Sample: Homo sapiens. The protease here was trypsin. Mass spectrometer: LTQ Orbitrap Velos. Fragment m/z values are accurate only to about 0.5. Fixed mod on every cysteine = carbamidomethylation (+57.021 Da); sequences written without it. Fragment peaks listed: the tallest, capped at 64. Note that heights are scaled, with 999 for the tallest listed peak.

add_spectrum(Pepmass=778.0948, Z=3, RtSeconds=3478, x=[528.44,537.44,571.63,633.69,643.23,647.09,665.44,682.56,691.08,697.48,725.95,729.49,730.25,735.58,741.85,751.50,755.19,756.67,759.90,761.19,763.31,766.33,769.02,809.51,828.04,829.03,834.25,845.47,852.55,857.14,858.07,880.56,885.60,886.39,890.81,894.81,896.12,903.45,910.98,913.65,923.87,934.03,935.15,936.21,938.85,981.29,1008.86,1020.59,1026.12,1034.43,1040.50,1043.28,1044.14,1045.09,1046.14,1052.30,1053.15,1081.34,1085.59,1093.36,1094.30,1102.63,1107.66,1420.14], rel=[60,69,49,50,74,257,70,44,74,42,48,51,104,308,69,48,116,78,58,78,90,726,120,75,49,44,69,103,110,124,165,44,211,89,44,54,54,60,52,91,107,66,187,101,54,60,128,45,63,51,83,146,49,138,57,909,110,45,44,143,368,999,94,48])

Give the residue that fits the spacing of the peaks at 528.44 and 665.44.
Peak-to-peak difference 137.00; matches histidine (H), residue mass 137.06.

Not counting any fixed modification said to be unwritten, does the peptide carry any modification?
None.

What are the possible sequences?
KTSFVNFTDICKLLHRQPK (99%)

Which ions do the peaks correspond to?
1102.63 (y18^2) | 1052.30 (y17^2) | 735.58 (y18^3) | 647.09 (y10^2) | 885.60 (y14^2) | 935.15 (y15^2) | 1043.28 (y17-H2O^2) | 1045.09 (b17^2) | 1008.86 (y16^2) | 769.02 (b13-H2O^2) | 755.19 (y12^2) | 1040.50 (b9) | 665.44 (y5) | 528.44 (y4) | 981.29 (b16^2)

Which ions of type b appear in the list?
b9, b16 and b17.